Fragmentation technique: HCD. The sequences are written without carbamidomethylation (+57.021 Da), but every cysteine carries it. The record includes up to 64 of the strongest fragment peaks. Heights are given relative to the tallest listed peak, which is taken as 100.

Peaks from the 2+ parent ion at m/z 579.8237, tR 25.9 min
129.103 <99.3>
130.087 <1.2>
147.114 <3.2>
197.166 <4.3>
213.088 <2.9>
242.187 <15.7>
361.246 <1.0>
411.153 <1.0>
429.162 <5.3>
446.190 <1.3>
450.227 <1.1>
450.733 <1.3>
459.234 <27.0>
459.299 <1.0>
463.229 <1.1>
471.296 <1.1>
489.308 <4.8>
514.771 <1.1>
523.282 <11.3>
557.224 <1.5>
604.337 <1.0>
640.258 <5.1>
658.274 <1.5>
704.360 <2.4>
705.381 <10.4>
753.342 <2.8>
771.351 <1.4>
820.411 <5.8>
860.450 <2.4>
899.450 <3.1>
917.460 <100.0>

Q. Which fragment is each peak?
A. 147.114 -> y1, 361.246 -> y3, 489.308 -> y4, 604.337 -> y5, 705.381 -> y6, 820.411 -> y7, 917.460 -> y8, 459.234 -> y8^2+, 523.282 -> y9^2+, 242.187 -> b2, 899.450 -> b8, 450.227 -> b8^2+, 129.103 -> y1-H2O, 130.087 -> y1-NH3, 471.296 -> y4-H2O, 514.771 -> y9-NH3^2+, 213.088 -> int(PD), 429.162 -> int(PDTD), 446.190 -> int(TDQT), 557.224 -> int(PDTDQ), 658.274 -> int(PDTDQT)

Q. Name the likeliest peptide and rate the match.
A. IKPDTDQTLK (high, 99%)

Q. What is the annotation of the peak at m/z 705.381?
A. You are looking at y6 at m/z 705.381, which corresponds to the last 6 residues (TDQTLK), charge 1+.

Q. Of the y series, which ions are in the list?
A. y1, y3, y4, y5, y6, y7, y8 and y9.

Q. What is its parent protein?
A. Zinc finger protein ubi-d4 (DPF2, Q92785), residues 98 to 107.

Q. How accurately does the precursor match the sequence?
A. The calculated m/z is 579.8219, so the error is +3.1 ppm.